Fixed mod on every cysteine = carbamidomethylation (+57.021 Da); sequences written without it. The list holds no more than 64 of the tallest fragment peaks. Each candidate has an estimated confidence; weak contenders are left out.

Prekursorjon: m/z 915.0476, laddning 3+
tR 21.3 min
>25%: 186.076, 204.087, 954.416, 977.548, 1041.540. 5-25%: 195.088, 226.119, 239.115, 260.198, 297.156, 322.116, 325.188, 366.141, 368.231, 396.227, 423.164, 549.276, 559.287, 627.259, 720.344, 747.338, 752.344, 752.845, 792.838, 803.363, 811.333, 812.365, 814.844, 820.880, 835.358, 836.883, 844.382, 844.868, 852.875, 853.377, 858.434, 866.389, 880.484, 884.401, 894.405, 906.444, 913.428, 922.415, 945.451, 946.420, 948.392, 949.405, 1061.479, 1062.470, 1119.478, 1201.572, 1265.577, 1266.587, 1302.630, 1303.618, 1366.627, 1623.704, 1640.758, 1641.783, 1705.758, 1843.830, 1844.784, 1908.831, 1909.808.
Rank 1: SNHTGFLHM(ox)DCEIK, glycosylated (about 1038 Da of glycan, composition uncertain) [90%]
Identified fragments: 260.198 y2, 549.276 y4, 811.333 y6, 948.392 y7, 1061.479 y8, 1265.577 y10, 1366.627 y11, 752.344 y12++, 747.338 y6-CH4SO, 884.401 y7-CH4SO, 1201.572 y10-CH4SO, 720.344 y12-CH4SO++, 322.116 b3-NH3, 423.164 b4-NH3, 627.259 b6-NH3, 186.076 oxonium HexNAc-H2O, 204.087 oxonium HexNAc, 366.141 oxonium HexHexNAc, 852.875 Y0++, 954.416 Y1++, 752.845 y12++ isotope, 853.377 Y0++ isotope, 1266.587 y10 isotope

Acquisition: The sample originates from Homo sapiens. Sample conditions: material: cells (anti-HA immunoprecipitate); genotype: HA-iRhom2 wild type; treatment: KRAS G12V expression; medium: DMEM high glucose with 10% FBS; extract: anti-HA pull-down, on-bead tryptic digest. Digestion protease: trypsin. Instrument: Q Exactive; fragmentation: HCD.